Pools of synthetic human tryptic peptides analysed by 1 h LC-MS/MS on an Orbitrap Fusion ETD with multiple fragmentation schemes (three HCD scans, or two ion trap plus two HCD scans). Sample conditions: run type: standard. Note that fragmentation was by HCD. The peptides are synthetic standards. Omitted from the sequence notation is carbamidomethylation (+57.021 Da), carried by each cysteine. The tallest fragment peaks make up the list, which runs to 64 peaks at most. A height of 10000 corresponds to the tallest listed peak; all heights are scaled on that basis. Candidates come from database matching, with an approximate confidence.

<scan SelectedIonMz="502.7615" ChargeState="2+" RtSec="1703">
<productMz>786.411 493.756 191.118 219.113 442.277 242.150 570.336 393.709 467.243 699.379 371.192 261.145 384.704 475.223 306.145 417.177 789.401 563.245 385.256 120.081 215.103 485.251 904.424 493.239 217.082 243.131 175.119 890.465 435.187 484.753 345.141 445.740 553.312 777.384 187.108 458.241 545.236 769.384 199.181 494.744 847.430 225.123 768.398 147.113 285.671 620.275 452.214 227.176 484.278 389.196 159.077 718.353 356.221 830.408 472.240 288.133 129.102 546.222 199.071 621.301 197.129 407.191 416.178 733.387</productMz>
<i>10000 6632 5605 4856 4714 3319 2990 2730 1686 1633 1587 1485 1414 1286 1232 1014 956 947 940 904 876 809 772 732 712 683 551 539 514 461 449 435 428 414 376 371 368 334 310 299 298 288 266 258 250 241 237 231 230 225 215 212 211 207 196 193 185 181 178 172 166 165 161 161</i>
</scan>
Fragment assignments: Imm-F (120.08) | y1 (175.12) | a2 (191.12) | internal SE-H2O (199.07) | internal SE (217.08) | b2 (219.11) | y5++ (285.67) | b3-H2O (288.13) | b3 (306.15) | internal SEQ (345.14) | y7-H2O++ (384.70) | y3 (385.26) | y7++ (393.71) | a4 (407.19) | b4-H2O (417.18) | b4 (435.19) | y4 (442.28) | y8-H2O++ (458.24) | y8++ (467.24) | prec-H2O++ (493.76) | b5-H2O (545.24) | b5-NH3 (546.22) | y5-NH3 (553.31) | b5 (563.25) | y5 (570.34) | y6 (699.38) | y7-H2O (768.40) | y7-NH3 (769.38) | y7 (786.41) | b8 (830.41)
Best match: AFSEQGPLR
Estimated confidence: 0.99
Modified residues: none
Elemental formula: C44H69N13O14
Precursor mass error: -0.2 ppm
Intensity explained: 73%
Cleavages seen: 7 of 8
Stretches of unproven order: P7-L8